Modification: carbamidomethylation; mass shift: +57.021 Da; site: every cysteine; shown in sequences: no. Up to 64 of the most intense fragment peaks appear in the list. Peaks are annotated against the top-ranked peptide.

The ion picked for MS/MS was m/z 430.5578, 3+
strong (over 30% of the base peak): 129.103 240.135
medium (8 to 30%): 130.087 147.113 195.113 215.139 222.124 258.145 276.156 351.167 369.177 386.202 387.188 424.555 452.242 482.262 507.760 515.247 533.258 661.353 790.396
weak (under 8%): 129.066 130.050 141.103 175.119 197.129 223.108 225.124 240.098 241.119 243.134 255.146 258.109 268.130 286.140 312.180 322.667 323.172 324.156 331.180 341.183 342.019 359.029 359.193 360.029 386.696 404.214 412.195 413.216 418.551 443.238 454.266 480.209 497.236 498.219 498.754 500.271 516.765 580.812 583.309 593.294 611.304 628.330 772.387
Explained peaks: y1 +K = 147.113, y2 +E = 276.156, y3 +Q = 404.214, y4 +E = 533.258, y5 +K = 661.353, y5^2 = 331.180, y6 +E = 790.396, y7^2 +L = 452.242, y8^2 +E = 516.765, y9^2 +K = 580.812, b2 +EK = 258.145, b3 +E = 387.188, b4 +L = 500.271, b8^2 = 507.760, y1-18 = 129.103, y1-17 = 130.087, y3-18 = 386.202, y4-18 = 515.247, y5-17^2 = 322.667, y6-18 = 772.387, y6-18^2 = 386.696, y7-18^2 = 443.238, b2-18 = 240.135, b2-17 = 241.119, b3-18 = 369.177, b4-18 = 482.262, b5-18 = 611.304, b8-18^2 = 498.754, a3 = 359.193, precursor-18^3 = 424.555, internal EL-28 = 215.139, internal EL-18 = 225.124, internal EQ-18 = 240.098, internal EL = 243.134, internal EQ = 258.109
Candidate peptides:
* EKELEKEQEK: confident
Modified residues: none
Precursor mass error: +0.4 ppm
Explained intensity: 74%
Bonds covered: 9 of 9
Species: Homo sapiens
Precursor neutral mass: 1288.652 Da
Order taken from the database: none

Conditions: Taxonomy: Homo sapiens. Sample conditions: clinical group: histologically normal; time: adult; material: natural killer cells; extract: SDS-PAGE gel protein fractionation; method: gel fractionation, LTQ Orbitrap Elite; fraction: 06. Peptides were produced with trypsin as the protease. Method used for fragmentation: HCD.